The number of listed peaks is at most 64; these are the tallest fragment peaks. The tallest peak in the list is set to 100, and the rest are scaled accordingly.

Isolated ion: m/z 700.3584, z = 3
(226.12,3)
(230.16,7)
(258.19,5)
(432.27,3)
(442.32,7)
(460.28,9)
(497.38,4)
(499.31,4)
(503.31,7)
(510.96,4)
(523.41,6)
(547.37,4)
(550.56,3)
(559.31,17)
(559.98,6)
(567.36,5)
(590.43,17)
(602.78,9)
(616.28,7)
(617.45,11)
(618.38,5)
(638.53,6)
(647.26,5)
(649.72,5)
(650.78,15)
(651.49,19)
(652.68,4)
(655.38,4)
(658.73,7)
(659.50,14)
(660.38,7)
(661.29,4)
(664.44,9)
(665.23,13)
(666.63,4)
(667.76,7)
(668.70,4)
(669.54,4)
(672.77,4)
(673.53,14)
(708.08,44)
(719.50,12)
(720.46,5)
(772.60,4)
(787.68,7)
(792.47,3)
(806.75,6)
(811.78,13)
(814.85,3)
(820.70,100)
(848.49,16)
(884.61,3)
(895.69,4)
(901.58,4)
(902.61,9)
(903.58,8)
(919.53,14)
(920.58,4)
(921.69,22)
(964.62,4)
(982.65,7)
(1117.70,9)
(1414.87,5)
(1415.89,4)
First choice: [Carbamidomethyl]-SLSDPKPLSPTAEESAKER, 0.70
Measured neutral mass: 2098.053 Da
Fragment annotation: 230.16 = a(2) | 258.19 = b(2) | 442.32 = b(4)-H2O | 460.28 = b(4) | 503.31 = y(4) | 510.96 = y(9)^2 | 559.31 = y(10)^2 | 590.43 = y(5) | 602.78 = y(11)^2 | 617.45 = b(12)-H2O^2 | 659.50 = y(12)^2 | 708.08 = y(13)^2 | 719.50 = y(6) | 720.46 = y(6) isotope | 811.78 = y(15)-H2O^2 | 820.70 = y(15)^2 | 848.49 = y(7) | 895.69 = b(8) | 901.58 = y(8)-H2O | 919.53 = y(8) | 920.58 = y(8) isotope | 921.69 = y(17)^2 | 964.62 = b(9)-H2O | 982.65 = b(9) | 1117.70 = y(10) | 1414.87 = y(13) | 1415.89 = y(13) isotope

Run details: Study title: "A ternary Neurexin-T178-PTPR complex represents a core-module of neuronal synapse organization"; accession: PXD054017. Organisms in this study: Mus musculus and Rattus norvegicus. Recorded for this sample: material: brain membrane fraction; treatment: affinity purification with anti-RTN4R; method: Orbitrap Elite, CID top10. Proteins were subjected to digestion with trypsin. Fragment m/z values are accurate only to about 0.5.